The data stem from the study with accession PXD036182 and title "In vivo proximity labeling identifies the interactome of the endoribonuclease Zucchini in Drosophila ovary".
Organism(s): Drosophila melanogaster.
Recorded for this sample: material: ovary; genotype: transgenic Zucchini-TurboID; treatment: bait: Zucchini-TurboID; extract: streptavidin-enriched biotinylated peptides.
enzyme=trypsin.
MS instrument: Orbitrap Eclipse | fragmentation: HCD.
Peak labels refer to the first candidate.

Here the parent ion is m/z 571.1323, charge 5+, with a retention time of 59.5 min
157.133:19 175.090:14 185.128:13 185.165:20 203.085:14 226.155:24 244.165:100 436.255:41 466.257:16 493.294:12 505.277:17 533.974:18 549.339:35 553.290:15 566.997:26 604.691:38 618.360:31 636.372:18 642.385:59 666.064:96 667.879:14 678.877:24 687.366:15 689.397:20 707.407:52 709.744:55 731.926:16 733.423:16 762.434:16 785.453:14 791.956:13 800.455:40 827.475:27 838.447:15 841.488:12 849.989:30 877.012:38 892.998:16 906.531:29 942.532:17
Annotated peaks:
* 244.165 = y2 +PK
* 687.366 = y6
* 800.455 = y7 +I
* 667.879 = y11²⁺
* 731.926 = y12²⁺ +K
* 533.974 = y13³⁺ +H
* 849.989 = y14²⁺ +V
* 566.997 = y14³⁺
* 906.531 = y15²⁺ +I
* 604.691 = y15³⁺
* 642.385 = y16³⁺ +I
* 666.064 = y17³⁺ +A
* 709.744 = y18³⁺ +M
* 733.423 = y19³⁺ +A
* 762.434 = y20³⁺ +S
* 226.155 = y2-H2O
* 436.255 = b4-H2O
* 549.339 = b5-H2O
* 636.372 = b6-H2O
* 707.407 = b7-H2O
* 838.447 = b8-H2O
* 618.360 = b12-NH3²⁺
* 157.133 = int AI-CO
* 175.090 = int AM-CO
* 185.128 = int AI
* 203.085 = int AM
ID: EPKVLSAMAIIVHKLRQHITNEVPK
Probability correct: 0.99
Close rivals: none found
Mods: none | Chemical formula: C128H219N37O34S | Theoretical neutral mass: 2850.6266 Da | Precursor error: -0.5 ppm | Intensity explained: 76% | Backbone bonds with an ion: 13 of 24 | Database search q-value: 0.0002 | Stretches of unproven order: E1-L5, L15-H18, T20-V23, P24-K25